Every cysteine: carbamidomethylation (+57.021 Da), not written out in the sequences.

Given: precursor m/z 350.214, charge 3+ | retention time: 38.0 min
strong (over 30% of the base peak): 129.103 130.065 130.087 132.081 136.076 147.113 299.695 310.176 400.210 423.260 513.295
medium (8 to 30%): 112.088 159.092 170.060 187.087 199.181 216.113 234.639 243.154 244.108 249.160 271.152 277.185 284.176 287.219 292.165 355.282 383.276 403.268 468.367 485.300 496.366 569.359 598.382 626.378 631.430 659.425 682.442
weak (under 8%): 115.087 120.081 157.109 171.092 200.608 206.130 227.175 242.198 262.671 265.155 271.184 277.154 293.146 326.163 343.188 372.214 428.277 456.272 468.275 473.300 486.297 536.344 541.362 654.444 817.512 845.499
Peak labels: 112.088 (immonium R-NH3), 129.103 (y1-H2O), 130.087 (y1-NH3), 136.076 (immonium Y), 147.113 (y1), 292.165 (y2-H2O), 310.176 (y2), 383.276 (int. RLL), 423.260 (y3), 513.295 (b4), 536.344 (y4), 598.382 (a5), 626.378 (b5)
Best candidate: AERRLLYK
Estimated probability: 0.98
Alternatives: none
PTMs: none
Calculated mass: 1047.6189 Da
Intensity explained: 42%
Backbone bonds with an ion: 4 of 7
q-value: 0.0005
Source protein: Vitamin H transporter (VHT1, P53241)
Taxon: Saccharomyces cerevisiae
Neutral mass: 1047.620 Da
Residues the ladder does not order: A1-R4

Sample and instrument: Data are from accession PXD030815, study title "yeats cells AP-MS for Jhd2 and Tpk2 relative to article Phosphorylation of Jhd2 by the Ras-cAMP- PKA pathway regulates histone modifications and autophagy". The material is from Saccharomyces cerevisiae. The sample: material: affinity-purified protein complexes from cell lysate; medium: YPD rich medium; time: grown to OD600 1.0; extract: anti-FLAG or IgG bead affinity purification, on-bead trypsin digest. Enzymatic digestion was performed using trypsin. For these measurements the instrument was Q Exactive HF and fragmentation was done by HCD.